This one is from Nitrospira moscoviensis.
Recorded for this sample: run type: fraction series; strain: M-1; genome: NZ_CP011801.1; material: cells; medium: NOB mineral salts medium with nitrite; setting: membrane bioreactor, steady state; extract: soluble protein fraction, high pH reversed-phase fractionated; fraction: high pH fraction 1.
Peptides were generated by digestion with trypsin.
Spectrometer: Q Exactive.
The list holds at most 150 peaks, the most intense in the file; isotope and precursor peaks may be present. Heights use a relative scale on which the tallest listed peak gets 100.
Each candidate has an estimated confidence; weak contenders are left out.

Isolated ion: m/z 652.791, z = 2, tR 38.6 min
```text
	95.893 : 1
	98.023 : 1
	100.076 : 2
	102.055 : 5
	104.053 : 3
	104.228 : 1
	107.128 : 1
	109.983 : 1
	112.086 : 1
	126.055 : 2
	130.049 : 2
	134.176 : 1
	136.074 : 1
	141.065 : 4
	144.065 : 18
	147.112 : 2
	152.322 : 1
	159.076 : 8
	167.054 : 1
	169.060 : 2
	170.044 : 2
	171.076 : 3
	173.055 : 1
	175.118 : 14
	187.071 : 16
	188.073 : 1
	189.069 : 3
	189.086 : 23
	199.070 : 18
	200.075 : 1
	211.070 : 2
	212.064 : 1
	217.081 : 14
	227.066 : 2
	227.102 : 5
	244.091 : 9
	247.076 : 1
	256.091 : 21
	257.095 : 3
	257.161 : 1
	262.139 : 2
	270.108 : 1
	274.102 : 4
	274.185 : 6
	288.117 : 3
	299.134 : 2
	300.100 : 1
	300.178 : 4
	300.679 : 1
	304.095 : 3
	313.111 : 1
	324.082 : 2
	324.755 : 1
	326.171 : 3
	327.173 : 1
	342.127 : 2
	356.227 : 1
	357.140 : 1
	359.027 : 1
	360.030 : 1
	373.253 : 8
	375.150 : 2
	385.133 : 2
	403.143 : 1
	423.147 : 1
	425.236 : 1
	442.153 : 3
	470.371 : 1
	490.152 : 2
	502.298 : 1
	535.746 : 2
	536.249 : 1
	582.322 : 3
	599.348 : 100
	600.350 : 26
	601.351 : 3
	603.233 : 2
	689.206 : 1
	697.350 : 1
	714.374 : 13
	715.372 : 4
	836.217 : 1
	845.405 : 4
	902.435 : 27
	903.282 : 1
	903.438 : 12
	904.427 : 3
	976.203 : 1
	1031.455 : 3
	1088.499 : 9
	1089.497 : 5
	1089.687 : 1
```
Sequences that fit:
  DTGEGMDPEVVR (prob. 0.99)
PTMs: none; Calculated monoisotopic mass: 1303.5714 Da; Matched intensity: 82%; Cleavages seen: 9 of 11; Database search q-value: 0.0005; Taxon: Nitrospira moscoviensis; Neutral mass: 1303.567 Da; Order not shown by the fragments: D1-T2, G5-M6
Peak labels: 102.055 is imm(E), 104.053 is imm(M), 112.086 is imm(R-NH3), 141.065 is internal TG-H2O, 159.076 is internal TG, 169.060 is internal GE-H2O, 175.118 is y1, 187.071 is internal GE, 188.073 is internal GE M+1, 189.069 is internal GM, 189.086 is a2, 199.070 is b2-H2O, 200.075 is b2-H2O M+1, 217.081 is b2, 227.102 is internal PE, 244.091 is internal GEG, 247.076 is internal MD, 256.091 is b3-H2O, 257.095 is b3-H2O M+1, 257.161 is y2-NH3, 270.108 is internal TGE-H2O, 274.102 is b3, 274.185 is y2, 288.117 is internal TGE, 304.095 is internal GMD, 326.171 is internal PEV, 327.173 is internal PEV M+1, 342.127 is internal DPE, 356.227 is y3-NH3, 373.253 is y3, 375.150 is a4, 385.133 is b4-H2O, 403.143 is b4, 425.236 is internal PEVV, 442.153 is b5-H2O, 502.298 is y4, 535.746 is y10-H2O++, 536.249 is y10-H2O++ M+1, 582.322 is y5-NH3, 599.348 is y5, 600.350 is y5 M+1, 601.351 is y5 M+2, 697.350 is y6-NH3, 714.374 is y6, 715.372 is y6 M+1, 902.435 is y8, 903.438 is y8 M+1, 1088.499 is y10, 1089.497 is y10 M+1